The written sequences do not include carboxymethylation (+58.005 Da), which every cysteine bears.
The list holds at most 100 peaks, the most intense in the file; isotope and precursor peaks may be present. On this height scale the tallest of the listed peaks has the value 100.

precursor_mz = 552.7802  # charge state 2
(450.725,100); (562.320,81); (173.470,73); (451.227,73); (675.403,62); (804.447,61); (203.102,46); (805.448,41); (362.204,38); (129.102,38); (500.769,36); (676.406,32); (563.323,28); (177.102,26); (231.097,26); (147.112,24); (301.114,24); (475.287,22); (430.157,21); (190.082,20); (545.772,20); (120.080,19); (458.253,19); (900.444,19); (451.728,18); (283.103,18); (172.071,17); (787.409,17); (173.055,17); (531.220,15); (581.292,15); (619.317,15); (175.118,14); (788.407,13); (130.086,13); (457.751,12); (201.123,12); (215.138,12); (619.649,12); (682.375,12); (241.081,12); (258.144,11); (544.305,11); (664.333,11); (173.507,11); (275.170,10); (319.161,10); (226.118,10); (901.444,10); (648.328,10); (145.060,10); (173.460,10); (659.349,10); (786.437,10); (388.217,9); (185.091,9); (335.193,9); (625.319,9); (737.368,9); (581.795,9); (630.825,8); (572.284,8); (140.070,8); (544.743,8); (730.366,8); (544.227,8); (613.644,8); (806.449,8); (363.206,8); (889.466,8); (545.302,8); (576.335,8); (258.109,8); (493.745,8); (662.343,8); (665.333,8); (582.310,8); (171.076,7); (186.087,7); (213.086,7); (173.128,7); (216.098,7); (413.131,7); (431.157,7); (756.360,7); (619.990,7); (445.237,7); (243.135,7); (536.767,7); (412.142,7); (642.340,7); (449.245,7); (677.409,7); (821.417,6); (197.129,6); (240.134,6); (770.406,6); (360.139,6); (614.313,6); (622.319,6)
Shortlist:
1. DGQELSLSQK (confidence 0.99)
Formula: C45H77N13O19
Precursor mass error: -0.0 ppm
Share of listed intensity explained: 37%
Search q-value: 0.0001
Measured neutral mass: 1103.546 Da
Order not fixed by the main ion series: D1-G2
Fragment assignments: y1-H2O 129.102, y1-NH3 130.086, a2 145.060, y1 147.112, b2 173.055, y2-NH3 258.144, y2 275.170, b3-H2O 283.103, b3 301.114, y3 362.204, y3+i 363.206, b4-H2O 412.142, b4-NH3 413.131, b4 430.157, b4+i 431.157, y8-H2O^2 457.751, y4 475.287, y5-H2O 544.305, y5 562.320, y5+i 563.323, y6 675.403, y6+i 676.406, y6+2i 677.409, y7-H2O 786.437, y7 804.447, y7+i 805.448, y7+2i 806.449

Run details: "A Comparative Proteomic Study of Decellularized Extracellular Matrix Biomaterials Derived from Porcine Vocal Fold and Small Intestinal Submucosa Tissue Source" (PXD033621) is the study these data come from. Species: Sus scrofa. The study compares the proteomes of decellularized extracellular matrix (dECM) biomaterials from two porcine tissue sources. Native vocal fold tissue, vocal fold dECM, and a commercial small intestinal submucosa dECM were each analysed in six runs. Sample details: material: vocal fold; treatment: native (not decellularized). Digestion enzyme: trypsin. Instrument for these spectra: Orbitrap Fusion.